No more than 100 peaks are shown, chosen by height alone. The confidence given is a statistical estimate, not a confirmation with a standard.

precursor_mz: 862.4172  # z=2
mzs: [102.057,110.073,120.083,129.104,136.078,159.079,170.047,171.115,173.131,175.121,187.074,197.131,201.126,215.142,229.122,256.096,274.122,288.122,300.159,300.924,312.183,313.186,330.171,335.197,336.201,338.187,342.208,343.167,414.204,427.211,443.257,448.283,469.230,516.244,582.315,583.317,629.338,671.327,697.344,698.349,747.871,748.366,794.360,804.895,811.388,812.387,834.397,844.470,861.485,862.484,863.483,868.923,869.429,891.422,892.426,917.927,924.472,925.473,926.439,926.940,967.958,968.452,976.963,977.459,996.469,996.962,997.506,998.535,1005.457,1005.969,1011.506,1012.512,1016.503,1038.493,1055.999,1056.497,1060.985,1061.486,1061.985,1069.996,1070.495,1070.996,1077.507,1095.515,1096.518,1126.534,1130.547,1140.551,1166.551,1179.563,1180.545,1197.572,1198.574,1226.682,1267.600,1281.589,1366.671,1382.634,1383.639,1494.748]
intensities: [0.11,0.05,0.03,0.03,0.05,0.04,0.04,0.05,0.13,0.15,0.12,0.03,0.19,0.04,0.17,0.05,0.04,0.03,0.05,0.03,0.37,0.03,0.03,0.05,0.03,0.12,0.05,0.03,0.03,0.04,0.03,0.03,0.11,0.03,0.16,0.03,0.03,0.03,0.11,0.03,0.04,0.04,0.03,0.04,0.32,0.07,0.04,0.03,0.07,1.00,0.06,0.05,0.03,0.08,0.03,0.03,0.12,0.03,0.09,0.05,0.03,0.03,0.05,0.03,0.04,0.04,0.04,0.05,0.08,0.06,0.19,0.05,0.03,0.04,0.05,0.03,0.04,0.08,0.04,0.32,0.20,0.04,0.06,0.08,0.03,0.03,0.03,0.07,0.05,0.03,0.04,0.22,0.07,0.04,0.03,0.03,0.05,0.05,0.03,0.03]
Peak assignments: y1 +R = 175.121 | y2 +H = 312.183 | y3 +N[Deamidated] = 427.211 | y6 +PYF = 834.397 | y7 +G = 891.422 | y8 +F = 1038.493 | y9 +G = 1095.515 | y10 +A = 1166.551 | y11 +D = 1281.589 | y12 +T = 1382.634 | y13^2+ +I = 748.366 | y14^2+ +I = 804.895 | b2 +DI = 229.122 | b3 +I = 342.208 | b4 +T = 443.257 | a2 = 201.126 | int(TDA) = 288.122 | int(ITD) = 330.171 | immonium H = 110.073 | immonium F = 120.083 | immonium Y = 136.078 | y2 13C = 313.186 | y7 13C = 892.426 | y9 13C = 1096.518 | y12 13C = 1383.639
What it could be:
#1 DIITDAGFGPYFN[Deamidated]HR: 0.99
PTMs: deamidation on N13
Monoisotopic mass: 1722.8002 Da
Mass error: +11.4 ppm
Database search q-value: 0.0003
Precursor neutral mass: 1722.820 Da
Order taken from the database: P10-F12

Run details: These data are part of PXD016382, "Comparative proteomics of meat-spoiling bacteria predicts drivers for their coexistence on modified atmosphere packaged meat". Proteolysis was carried out with trypsin. Setup: Q Exactive HF-X, HCD.